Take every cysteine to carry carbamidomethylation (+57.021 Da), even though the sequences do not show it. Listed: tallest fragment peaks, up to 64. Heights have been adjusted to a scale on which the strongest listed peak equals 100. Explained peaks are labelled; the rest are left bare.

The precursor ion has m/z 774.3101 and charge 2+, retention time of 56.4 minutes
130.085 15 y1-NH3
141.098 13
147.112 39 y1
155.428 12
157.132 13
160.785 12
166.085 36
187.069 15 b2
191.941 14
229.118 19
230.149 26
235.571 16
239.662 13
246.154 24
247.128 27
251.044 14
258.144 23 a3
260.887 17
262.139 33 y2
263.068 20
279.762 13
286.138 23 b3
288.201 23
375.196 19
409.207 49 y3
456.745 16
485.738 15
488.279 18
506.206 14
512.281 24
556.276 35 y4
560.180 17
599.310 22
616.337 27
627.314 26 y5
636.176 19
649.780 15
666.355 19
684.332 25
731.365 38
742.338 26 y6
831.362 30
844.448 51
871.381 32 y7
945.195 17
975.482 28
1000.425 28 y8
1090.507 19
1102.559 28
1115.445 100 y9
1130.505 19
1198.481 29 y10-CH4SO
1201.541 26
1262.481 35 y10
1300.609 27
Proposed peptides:
1) ADVM(ox)DEEDAFFDK 0.99
Modifications: oxidation on M4 | Chemical formula: C66H94N14O27S | Theoretical neutral mass: 1546.6134 Da | Precursor mass error: -5.0 ppm | Neutral mass: 1546.606 Da | Termini: one end was not made by the enzyme | Residues the ladder does not order: A1-D2

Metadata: The proteins were cleaved with trypsin. MS/MS on Orbitrap Fusion Lumos, fragmentation by HCD.